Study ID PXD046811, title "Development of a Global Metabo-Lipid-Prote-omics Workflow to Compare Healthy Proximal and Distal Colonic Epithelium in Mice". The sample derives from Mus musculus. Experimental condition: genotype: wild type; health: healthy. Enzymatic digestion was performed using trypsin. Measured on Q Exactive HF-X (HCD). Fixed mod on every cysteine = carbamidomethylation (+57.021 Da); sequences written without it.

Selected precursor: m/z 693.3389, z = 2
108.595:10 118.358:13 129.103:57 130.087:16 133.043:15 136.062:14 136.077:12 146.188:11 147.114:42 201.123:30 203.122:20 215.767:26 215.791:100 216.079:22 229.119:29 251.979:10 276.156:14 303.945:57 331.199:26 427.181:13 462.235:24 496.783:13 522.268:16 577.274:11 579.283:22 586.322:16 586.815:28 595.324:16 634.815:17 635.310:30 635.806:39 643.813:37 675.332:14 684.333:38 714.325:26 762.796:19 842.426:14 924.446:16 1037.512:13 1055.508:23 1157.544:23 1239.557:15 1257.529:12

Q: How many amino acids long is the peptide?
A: Length: 11 residues.

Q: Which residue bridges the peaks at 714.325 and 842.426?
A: The difference is 128.101, which corresponds to lysine (K), residue mass 128.095.

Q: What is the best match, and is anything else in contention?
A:
* VEDTVKHDWEK 0.99

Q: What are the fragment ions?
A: 129.103 is y1-H2O; 147.114 is y1; 684.333 is precursor-H2O²⁺; 643.813 is y10²⁺; 201.123 is a2; 229.119 is b2; 714.325 is y5; 462.235 is y3; 1157.544 is y9; 579.283 is y9²⁺; 924.446 is b8; 130.087 is y1-NH3; 1239.557 is b10; 842.426 is y6; 276.156 is y2; 427.181 is b4-H2O